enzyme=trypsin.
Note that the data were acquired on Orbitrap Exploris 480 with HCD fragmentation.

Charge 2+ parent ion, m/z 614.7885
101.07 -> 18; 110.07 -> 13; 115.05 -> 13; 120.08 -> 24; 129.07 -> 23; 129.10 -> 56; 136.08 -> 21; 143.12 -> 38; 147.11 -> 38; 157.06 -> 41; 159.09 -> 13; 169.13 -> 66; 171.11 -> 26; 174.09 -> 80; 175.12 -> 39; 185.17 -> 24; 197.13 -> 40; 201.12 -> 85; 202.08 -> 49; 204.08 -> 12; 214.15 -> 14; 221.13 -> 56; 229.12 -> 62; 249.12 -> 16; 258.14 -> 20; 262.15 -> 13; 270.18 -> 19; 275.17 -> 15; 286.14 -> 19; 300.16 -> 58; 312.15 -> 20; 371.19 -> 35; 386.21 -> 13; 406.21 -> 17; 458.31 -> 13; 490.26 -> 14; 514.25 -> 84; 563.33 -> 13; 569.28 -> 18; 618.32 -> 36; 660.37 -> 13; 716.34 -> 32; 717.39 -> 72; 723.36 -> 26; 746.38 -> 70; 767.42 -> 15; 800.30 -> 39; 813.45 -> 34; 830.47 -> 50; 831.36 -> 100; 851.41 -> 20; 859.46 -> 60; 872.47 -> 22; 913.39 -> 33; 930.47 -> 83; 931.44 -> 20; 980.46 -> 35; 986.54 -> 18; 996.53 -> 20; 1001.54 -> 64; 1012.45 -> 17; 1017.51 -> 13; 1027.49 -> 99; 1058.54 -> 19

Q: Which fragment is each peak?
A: 1027.49 y8; 514.25 y8²⁺; 174.09 a2; 129.10 y1-H2O; 202.08 b2; 147.11 y1; 716.34 y5; 120.08 immonium F; 136.08 immonium Y; 312.15 internal PVD; 258.14 y2-NH3; 569.28 y4; 101.07 immonium Q; 406.21 y3; 275.17 y2

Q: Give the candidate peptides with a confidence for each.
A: NSPVDFYMQK (prob. 0.99)
Another precursor seems to contribute: DIAALQQEVSR, charge 2, m/z 615.32; its peaks: 175.12 y1; 229.12 b2; 262.15 y2; 300.16 b3; 371.19 b4; 490.26 y4; 618.32 y5; 746.38 y6; 859.46 y7; 1001.54 y9